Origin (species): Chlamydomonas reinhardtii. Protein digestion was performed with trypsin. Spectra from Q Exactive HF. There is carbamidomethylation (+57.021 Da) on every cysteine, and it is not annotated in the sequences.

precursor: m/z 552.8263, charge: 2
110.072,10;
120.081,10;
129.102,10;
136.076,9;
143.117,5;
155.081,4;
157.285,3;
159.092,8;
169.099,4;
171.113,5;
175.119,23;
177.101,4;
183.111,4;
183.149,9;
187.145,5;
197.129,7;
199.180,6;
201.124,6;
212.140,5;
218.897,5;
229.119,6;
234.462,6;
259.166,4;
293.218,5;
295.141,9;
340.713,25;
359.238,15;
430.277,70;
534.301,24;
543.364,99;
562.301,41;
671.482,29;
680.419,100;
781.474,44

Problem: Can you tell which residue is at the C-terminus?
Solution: R, arginine.

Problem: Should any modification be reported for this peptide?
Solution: Yes. To report: cyclisation to pyroglutamate on the N-terminus.

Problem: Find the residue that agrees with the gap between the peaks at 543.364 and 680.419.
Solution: The spacing comes out at 137.055. That corresponds to histidine (H), residue mass 137.059.

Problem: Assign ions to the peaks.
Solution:
175.119	y1+ +R
359.238	y3+ +AL
430.277	y4+ +A
543.364	y5+ +L
680.419	y6+ +H
340.713	y6++
781.474	y7+ +T
562.301	b5+
183.111	a2+
534.301	a5+
110.072	imm(H)

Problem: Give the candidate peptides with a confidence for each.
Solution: [Gln->pyro-Glu]-QVLTHLAALR (prob. 0.90)